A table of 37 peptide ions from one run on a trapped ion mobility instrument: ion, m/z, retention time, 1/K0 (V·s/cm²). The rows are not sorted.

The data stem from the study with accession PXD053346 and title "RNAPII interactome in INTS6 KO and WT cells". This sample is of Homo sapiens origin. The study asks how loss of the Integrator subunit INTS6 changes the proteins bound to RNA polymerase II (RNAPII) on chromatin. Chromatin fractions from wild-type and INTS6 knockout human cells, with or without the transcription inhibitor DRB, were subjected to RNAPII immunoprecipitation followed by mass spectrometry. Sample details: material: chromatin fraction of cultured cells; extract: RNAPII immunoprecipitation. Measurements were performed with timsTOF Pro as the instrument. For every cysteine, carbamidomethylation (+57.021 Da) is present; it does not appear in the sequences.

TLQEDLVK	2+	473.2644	17.3	0.825
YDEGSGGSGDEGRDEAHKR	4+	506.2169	4.9	0.752
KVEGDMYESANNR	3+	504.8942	9.4	0.746
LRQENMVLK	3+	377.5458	12.6	0.680
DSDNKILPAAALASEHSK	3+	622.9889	19.8	0.914
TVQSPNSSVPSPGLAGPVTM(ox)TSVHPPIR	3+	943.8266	25.2	0.987
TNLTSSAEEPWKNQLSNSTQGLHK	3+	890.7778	21.7	1.031
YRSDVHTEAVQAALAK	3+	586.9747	15.5	0.825
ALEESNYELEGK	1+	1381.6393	16.9	1.510
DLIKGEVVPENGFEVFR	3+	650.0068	33.2	0.778
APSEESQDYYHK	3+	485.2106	9.1	0.746
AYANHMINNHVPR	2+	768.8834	11.4	1.037
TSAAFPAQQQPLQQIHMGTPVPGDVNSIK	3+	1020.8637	29.8	1.031
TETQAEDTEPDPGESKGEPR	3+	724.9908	9.1	0.843
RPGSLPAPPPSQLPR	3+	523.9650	18.3	0.829
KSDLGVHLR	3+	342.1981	11.1	0.693
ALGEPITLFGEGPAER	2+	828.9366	33.9	1.033
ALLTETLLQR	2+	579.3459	30.3	0.903
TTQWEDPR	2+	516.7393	13.0	0.824
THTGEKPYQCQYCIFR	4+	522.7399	18.2	0.829
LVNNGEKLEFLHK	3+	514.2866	18.0	0.803
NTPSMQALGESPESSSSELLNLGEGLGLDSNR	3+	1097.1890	41.3	1.113
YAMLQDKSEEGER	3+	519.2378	12.4	0.766
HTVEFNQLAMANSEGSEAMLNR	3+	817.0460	27.1	0.924
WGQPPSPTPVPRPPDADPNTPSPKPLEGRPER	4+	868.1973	20.6	0.980
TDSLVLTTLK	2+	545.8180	26.6	0.844
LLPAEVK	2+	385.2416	15.6	0.757
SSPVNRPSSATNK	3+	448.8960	5.4	0.701
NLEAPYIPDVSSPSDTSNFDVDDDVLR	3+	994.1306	38.1	0.993
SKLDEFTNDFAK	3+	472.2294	22.8	0.767
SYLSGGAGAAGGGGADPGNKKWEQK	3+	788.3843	13.8	1.027
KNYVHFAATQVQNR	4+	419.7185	14.0	0.763
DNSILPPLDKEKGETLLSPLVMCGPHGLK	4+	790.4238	34.6	1.012
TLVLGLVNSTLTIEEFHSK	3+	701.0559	39.5	0.964
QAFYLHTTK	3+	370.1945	14.6	0.713
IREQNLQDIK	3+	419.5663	12.3	0.725
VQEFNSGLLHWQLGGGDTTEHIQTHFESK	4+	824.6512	29.8	0.984